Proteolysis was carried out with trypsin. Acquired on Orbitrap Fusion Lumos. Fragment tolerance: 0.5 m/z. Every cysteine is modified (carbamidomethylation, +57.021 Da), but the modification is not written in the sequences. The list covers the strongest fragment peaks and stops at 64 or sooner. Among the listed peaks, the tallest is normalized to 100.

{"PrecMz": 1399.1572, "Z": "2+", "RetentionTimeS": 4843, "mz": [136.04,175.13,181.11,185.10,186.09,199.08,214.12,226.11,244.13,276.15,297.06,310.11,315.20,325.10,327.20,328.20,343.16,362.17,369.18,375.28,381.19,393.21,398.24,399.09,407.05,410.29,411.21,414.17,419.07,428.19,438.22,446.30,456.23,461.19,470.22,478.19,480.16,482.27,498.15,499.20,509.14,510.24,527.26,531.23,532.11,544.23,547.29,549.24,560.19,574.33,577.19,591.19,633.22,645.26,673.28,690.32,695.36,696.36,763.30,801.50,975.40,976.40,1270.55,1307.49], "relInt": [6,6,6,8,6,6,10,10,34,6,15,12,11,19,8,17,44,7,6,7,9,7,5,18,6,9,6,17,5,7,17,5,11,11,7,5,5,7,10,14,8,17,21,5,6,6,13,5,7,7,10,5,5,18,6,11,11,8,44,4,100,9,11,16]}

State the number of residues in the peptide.
It contains 26 residues.

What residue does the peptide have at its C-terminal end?
R, that is, arginine.

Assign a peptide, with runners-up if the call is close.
{"ENVIAYPTEAVFGVGCDPDSETAVTR": "confident"}

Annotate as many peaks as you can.
136.04 immonium Y | 175.13 y1 | 226.11 b2-18 | 244.13 b2 | 276.15 y2 | 315.20 a3 | 325.10 b3-18 | 343.16 b3 | 375.28 y3 | 438.22 b4-18 | 446.30 y4 | 456.23 b4 | 499.20 a5 | 510.24 b5-17 | 527.26 b5 | 547.29 y5 | 673.28 b6-17 | 690.32 b6 | 763.30 y7 | 975.40 y9 | 976.40 y9 13C | 1307.49 y12

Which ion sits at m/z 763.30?
At m/z 763.30 the ion is y7, which denotes the last 7 residues (SETAVTR), charge 1+.